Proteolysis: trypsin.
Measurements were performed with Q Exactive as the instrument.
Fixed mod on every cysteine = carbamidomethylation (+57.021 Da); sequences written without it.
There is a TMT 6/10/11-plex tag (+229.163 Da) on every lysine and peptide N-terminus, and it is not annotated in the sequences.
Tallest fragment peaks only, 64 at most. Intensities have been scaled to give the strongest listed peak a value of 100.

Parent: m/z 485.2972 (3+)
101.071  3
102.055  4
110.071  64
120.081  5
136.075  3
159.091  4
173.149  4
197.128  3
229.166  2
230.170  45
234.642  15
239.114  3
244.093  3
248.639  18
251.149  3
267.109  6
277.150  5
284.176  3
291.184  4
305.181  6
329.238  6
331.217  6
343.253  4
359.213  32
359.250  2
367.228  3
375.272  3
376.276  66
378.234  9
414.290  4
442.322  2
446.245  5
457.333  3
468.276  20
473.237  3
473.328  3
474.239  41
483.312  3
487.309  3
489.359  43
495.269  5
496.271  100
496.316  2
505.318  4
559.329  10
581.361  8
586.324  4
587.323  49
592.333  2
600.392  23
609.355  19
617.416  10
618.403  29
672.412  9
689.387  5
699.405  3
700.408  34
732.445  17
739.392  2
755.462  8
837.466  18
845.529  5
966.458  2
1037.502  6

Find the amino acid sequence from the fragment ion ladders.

Neutral mass 1452.870 Da (precursor m/z 485.2972, 3+).

The y-ion series, read from the C-terminus, with a start of 19.018 (water plus a proton):
y1 376.276: +357.258 = K(+229.16)
y2 489.359: +113.083 = L/I
y3 617.416: +128.057 = Q
y4 732.445: +115.029 = D
y5 845.529: +113.084 = L/I
Mass difference, last y ion to MH+: 608.35 = a gap of unknown composition

b fragments, read from the N-terminus, starting with one proton (1.007):
b1 359.213: +358.206 = E with the terminal +229.16
b2 496.271: +137.058 = H
b3 609.355: +113.084 = L/I
b5 837.466: +228.111 = tentatively D + L/I, or E + V, or M + P, order unknown
Final b -> MH+ less water: 598.40 = a gap of unknown composition

Answer: the peptide is EHLLDQLK, with calculated mass 1452.871 Da. Caveat: nothing in these steps tells L from I.

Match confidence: confident
Peak labels:
Imm-Q 101.071
Imm-E 102.055
Imm-H 110.071
tag ion 230.170
int. DQ 244.093
b2++ 248.639
int. HL 251.149
b3++ 305.181
a1 331.217
b1 359.213
y1-NH3 359.250
y1 376.276
a2 468.276
y2 489.359
b2 496.271
a3 581.361
y3-NH3 600.392
b3 609.355
y3 617.416
y4 732.445
b5 837.466
y5 845.529